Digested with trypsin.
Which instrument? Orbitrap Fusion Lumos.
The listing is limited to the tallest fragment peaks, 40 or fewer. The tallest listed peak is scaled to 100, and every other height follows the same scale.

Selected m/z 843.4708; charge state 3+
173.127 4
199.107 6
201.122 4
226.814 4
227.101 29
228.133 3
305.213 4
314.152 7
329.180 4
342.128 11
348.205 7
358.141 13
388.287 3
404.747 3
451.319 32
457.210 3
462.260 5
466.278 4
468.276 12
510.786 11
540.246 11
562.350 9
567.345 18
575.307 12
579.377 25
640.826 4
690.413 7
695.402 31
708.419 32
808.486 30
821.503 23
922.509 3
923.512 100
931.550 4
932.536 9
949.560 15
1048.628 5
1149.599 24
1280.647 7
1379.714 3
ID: [+304.2071]-YVQIDPEMVTVQLEQK[+304.2071]
Est. probability: 99%
PTMs: a TMTpro tag on the N-terminus and a TMTpro tag on K16 | Chemical formula: C101[13C]14H188N22[15N]4O34S | Precursor mass error: +2.1 ppm | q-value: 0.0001 | Observed mass: 2527.391 Da | Residues whose order the peaks leave open: P6-E7
Assignments:
int. VT-CO	173.127
int. PE-CO	199.107
int. VT	201.122
int. PE	227.101
int. VQ	228.133
tag ion	305.213
int. TVQ	329.180
int. DPE	342.128
int. PEM	358.141
y1	451.319
int. PEMV	457.210
y5-H2O 2+	466.278
b1	468.276
y2-NH3	562.350
b2	567.345
y2	579.377
y3-H2O	690.413
b3	695.402
y3	708.419
b4	808.486
y4	821.503
b5	923.512
y5-H2O	931.550
y5-NH3	932.536
y5	949.560
y6	1048.628
b7	1149.599
b8	1280.647
b9	1379.714